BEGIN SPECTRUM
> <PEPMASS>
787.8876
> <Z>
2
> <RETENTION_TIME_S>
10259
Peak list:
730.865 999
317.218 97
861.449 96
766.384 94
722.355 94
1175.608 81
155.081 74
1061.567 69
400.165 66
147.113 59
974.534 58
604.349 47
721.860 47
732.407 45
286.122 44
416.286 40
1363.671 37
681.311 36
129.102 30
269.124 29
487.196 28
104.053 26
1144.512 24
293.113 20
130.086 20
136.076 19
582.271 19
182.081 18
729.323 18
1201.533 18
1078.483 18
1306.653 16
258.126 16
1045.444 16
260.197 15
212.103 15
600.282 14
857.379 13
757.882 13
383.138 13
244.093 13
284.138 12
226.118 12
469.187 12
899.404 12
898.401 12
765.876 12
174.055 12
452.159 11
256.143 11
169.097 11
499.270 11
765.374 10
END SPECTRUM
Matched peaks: 147.113 = y1, 260.197 = y2, 317.218 = y3, 416.286 = y4, 604.349 = y6, 732.407 = y7, 861.449 = y8, 974.534 = y9, 1061.567 = y10, 1175.608 = y11, 1306.653 = y12, 1363.671 = y13, 730.865 = y14^2+, 212.103 = b2, 269.124 = b3, 400.165 = b4, 129.102 = y1-H2O, 130.086 = y1-NH3, 721.860 = y14-H2O^2+, 722.355 = y14-NH3^2+, 155.081 = internal PG, 286.122 = internal PGM, 487.196 = internal PGMNS, 600.282 = internal PGMNSL, 104.053 = Imm-M
Best match: [+43.0058]-APGMNSLEQGMVGLK, confident
Theoretical neutral mass: 1573.7592 Da
Source protein: YTH domain-containing family protein 1 (YTHDF1, Q9BYJ9)
Location: 177-191
Organism: Homo sapiens

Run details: This one is from Homo sapiens. Conditions of this sample: material: cells; strain: 143B.TK- and its rho0 derivative (mixed); method: SILAC labelling, Q Exactive; silac mix: rho0 cells versus parental 143B.TK- cells. Proteins were digested with trypsin. The fragmentation method was HCD.